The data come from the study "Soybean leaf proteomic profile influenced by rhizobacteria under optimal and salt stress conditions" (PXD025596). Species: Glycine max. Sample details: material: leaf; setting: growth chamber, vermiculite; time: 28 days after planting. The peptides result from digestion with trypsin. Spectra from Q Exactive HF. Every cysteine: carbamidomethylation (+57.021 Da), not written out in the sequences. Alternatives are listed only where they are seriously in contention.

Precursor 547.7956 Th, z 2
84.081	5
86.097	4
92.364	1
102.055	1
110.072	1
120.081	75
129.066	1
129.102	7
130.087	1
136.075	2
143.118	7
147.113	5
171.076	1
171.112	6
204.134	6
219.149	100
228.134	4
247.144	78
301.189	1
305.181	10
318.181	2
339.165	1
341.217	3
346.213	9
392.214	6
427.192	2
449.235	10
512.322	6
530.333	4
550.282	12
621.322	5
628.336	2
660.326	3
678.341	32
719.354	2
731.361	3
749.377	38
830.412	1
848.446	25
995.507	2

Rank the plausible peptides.
VFVAGATGSTGK (prob. 99%)

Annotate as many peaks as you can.
147.11 y1; 204.13 y2; 305.18 y3; 392.21 y4; 449.24 y5; 550.28 y6; 621.32 y7; 678.34 y8; 749.38 y9; 848.45 y10; 995.51 y11; 247.14 b2; 346.21 b3; 129.10 y1-H2O; 130.09 y1-NH3; 660.33 y8-H2O; 731.36 y9-H2O; 219.15 a2; 129.07 internal-AG; 143.12 internal-VA-CO; 171.11 internal-VA; 228.13 internal-VAG; 318.18 internal-FVA; 84.08 imm(K-NH3); 120.08 imm(F)

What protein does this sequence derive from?
NAD(P)-binding domain-containing protein (LOC100792523, I1K333), residues 60 to 71; it is shared, with other genes numbering 1.

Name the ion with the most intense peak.
Assignment for m/z 219.149: a2, i.e. the first 2 residues (VF), charge 1+, minus CO.

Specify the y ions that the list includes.
y1, y2, y3, y4, y5, y6, y7, y8, y9, y10 and y11.